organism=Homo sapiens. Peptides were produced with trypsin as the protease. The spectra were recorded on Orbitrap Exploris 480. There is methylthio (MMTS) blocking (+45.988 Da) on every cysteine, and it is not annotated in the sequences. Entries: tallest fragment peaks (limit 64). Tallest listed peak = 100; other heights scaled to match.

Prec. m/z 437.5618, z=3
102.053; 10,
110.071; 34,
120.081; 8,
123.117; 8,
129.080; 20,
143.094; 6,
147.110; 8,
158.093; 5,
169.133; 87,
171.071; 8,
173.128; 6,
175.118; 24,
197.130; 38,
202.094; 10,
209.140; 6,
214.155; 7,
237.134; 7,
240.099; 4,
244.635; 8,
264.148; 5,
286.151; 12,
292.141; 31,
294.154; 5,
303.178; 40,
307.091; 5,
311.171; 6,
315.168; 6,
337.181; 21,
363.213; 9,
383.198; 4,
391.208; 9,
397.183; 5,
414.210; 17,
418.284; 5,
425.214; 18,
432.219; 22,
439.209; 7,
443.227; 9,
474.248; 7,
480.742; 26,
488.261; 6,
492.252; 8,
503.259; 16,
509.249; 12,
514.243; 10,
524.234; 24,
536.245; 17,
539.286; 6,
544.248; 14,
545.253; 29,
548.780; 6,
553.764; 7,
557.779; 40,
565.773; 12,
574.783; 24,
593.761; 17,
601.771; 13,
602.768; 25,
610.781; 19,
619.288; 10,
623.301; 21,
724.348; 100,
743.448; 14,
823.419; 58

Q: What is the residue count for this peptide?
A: The peptide is 12 residues long.

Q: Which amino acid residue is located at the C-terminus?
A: Arginine, written R.

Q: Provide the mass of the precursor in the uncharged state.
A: 1309.664 Da [(m/z − 1.00728) × 3].

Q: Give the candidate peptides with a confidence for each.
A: {"PVPGHVTVSICR": "99%"}

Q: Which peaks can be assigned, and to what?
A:
ion	m/z
immonium H	110.071
y1-NH3	158.093
a2	169.133
y1	175.118
b2	197.130
int. HV-CO	209.140
int. HV	237.134
b5++	244.635
int. PGH	292.141
int. GHV	294.154
y2-NH3	307.091
int. VPGH	391.208
y8++	480.742
b5	488.261
y9++	509.249
y4	524.234
y10-H2O++	548.780
y10++	557.779
y5	623.301
y6	724.348
y7	823.419

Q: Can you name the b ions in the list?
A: b2 and b5.